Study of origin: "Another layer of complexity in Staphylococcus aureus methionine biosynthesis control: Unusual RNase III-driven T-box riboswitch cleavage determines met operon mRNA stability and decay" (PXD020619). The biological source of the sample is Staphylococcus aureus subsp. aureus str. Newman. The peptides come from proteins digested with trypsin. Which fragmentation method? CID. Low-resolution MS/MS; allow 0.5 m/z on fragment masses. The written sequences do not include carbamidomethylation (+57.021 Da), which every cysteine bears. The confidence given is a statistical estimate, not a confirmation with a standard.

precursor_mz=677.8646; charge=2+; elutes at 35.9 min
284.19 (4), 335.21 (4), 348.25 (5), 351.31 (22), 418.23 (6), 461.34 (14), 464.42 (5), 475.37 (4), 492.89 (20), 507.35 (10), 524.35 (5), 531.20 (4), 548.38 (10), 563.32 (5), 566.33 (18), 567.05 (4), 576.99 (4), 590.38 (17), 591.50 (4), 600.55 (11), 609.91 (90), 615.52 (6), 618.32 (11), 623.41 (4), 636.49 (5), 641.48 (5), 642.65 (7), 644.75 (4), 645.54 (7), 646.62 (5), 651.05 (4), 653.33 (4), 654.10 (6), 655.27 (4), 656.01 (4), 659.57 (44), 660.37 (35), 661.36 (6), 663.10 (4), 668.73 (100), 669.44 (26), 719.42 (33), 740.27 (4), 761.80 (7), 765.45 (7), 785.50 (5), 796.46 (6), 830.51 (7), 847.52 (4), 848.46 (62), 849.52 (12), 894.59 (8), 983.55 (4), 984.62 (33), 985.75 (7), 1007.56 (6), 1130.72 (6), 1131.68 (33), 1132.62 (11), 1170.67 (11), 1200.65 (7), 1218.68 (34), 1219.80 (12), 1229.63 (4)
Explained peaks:
348.25,y(2) +YR(+10)
461.34,y(3) +I
590.38,y(4) +E
719.42,y(5) +E
848.46,y(6) +E
984.62,y(7) +K(+8)
492.89,y(7) 2+
1131.68,y(8) +F
566.33,y(8) 2+
1218.68,y(9) +S
609.91,y(9) 2+
507.35,b(4)
636.49,b(5) +E
765.45,b(6) +E
894.59,b(7) +E
1007.56,b(8) +I
1170.67,b(9) +Y
351.31,y(5)-H2O 2+
830.51,y(6)-H2O
1200.65,y(9)-H2O
618.32,b(5)-H2O
668.73,prec-H2O 2+
591.50,y(4) isotope
849.52,y(6) isotope
985.75,y(7) isotope
1132.62,y(8) isotope
1219.80,y(9) isotope
Call: K(+8)SFK(+8)EEEIYR(+10), almost certain, 99%
Modified residues: a heavy SILAC label on K1, a heavy SILAC label on K4 and a heavy SILAC label on R10
Monoisotopic mass: 1353.7139 Da
Mass error: +0.6 ppm
Bond coverage: 9 of 9
Protein: Glucose-6-phosphate 1-dehydrogenase (zwf, A0A0H3KGM7)
Residues: 170-179
Species: Staphylococcus aureus
Precursor neutral mass: 1353.715 Da
Order not fixed by the main ion series: none